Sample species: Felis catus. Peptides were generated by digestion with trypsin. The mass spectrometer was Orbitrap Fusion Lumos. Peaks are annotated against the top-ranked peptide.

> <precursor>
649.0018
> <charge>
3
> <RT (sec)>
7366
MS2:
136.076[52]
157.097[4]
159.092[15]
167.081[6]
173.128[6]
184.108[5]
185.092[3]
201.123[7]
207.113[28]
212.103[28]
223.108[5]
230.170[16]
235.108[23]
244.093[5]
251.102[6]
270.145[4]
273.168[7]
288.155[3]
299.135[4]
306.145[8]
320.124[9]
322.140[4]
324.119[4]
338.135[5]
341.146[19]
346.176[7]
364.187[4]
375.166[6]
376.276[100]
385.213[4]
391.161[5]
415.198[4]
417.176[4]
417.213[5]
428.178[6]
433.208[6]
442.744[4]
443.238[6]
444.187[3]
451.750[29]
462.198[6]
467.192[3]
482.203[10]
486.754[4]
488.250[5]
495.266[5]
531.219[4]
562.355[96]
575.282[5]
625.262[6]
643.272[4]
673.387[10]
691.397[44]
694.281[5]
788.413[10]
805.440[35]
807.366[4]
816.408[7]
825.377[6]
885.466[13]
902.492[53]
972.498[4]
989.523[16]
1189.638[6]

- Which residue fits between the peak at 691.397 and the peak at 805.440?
  A gap of 114.043 fits asparagine (N), residue mass 114.043.

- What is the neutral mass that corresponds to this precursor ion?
  (m/z − 1.00728) × 3 = 1943.984 Da.

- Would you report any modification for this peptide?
  Yes, namely a TMT 6/10/11-plex tag on K15.

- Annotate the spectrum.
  [(376.28, "y1 +K[TMT6plex]"), (562.36, "y2 +W"), (691.40, "y3 +E"), (805.44, "y4 +N"), (902.49, "y5 +P"), (451.75, "y5++"), (989.52, "y6 +S"), (495.27, "y6++"), (1189.64, "y8 +SL"), (235.11, "b2 +YA"), (306.15, "b3 +A"), (643.27, "b6 +SSY"), (273.17, "y2-NH3++"), (673.39, "y3-H2O"), (788.41, "y4-NH3"), (885.47, "y5-NH3"), (442.74, "y5-H2O++"), (443.24, "y5-NH3++"), (972.50, "y6-NH3"), (486.75, "y6-NH3++"), (375.17, "b4-H2O"), (462.20, "b5-H2O"), (625.26, "b6-H2O"), (825.38, "b8-H2O"), (207.11, "a2"), (157.10, "internal SP-CO"), (167.08, "internal SP-H2O"), (173.13, "internal LS-CO"), (184.11, "internal PN-CO"), (185.09, "internal SP"), (201.12, "internal LS"), (212.10, "internal PN"), (223.11, "internal SY-CO"), (244.09, "internal NE"), (251.10, "internal SY"), (270.15, "internal SLS-H2O"), (288.16, "internal SLS"), (299.14, "internal SPN"), (320.12, "internal SSY-H2O"), (338.14, "internal SSY"), (341.15, "internal PNE"), (346.18, "internal SYL-H2O"), (364.19, "internal SYL"), (428.18, "internal SPNE"), (136.08, "imm(Y)"), (159.09, "imm(W)"), (230.17, "cleaved tag")]

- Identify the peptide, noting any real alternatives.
  YAASSYLSLSPNEWK[TMT6plex]
Probability correct: 99%

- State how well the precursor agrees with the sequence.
  Since the calculated m/z is 649.0017, the error works out to +0.2 ppm.

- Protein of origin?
  Ig-like domain-containing protein (A0ABI7XRD6), residues 66 to 80 (other genes whose proteins hold it: 17).

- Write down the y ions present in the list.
  y1, y2, y3, y4, y5, y6 and y8.

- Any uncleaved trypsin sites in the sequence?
  Zero.